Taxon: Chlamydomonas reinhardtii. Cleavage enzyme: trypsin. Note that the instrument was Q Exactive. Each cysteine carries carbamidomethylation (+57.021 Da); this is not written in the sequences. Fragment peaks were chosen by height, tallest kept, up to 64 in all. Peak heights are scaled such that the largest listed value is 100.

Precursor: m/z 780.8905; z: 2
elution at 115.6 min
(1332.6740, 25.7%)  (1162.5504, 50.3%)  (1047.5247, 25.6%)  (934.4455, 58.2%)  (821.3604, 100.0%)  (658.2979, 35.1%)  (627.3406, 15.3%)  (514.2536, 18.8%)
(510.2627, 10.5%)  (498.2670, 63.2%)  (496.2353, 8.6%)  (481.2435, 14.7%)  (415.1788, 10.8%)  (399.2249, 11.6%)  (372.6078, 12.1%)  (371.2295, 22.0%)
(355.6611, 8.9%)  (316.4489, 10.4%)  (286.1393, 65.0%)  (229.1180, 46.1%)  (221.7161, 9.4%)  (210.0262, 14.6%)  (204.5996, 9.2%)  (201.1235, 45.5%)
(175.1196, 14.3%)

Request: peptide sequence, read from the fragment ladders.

Precursor: m/z 780.8905; charge: 2+; neutral mass: 1559.766 Da.

y fragments, read from the C-terminus, starting with one water and one proton (19.018):
y1 175.1196: +156.1018 = R
y? 498.2670: +323.1474 = a gap that could be H + W
y? 658.2979: +160.0309 = C(+57.02)
y? 821.3604: +163.0625 = Y
y? 934.4455: +113.0851 = L/I
y? 1047.5247: +113.0792 = L/I
y? 1162.5504: +115.0257 = D
y? 1332.6740: +170.1236 = a gap that could be A + V, or G + L/I
MH+ - last y ion: 228.10 = a gap that could be D + L/I, or E + V, or M + P, or N + N

b ladder (N-terminus first), start = proton (1.007):
b2 229.1180: +228.1107 = a gap that could be D + L/I, or E + V, or M + P
b3 286.1393: +57.0213 = G
b4 399.2249: +113.0856 = L/I
b5 514.2536: +115.0287 = D
b6 627.3406: +113.0870 = L/I

Reading, N- to C-terminus: <228.1107>GLDLLYC<323.1474>R (unresolved stretches are given as masses). L is written for L/I.

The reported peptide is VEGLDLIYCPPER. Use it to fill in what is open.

228.1107 Da is VE, whose residues add up to 228.111.
323.1474 Da is PPE, whose residues add up to 323.148.
Whole peptide: calculated 1559.765 Da, measured 1559.766.

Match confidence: 99%
Identified fragments: 175.1196 [y1] | 201.1235 [a2] | 229.1180 [b2] | 286.1393 [b3] | 371.2295 [a4] | 399.2249 [b4] | 481.2435 [y4-NH3] | 496.2353 [b5-H2O] | 498.2670 [y4] | 514.2536 [b5] | 627.3406 [b6] | 658.2979 [y5] | 821.3604 [y6] | 934.4455 [y7] | 1047.5247 [y8] | 1162.5504 [y9] | 1332.6740 [y11]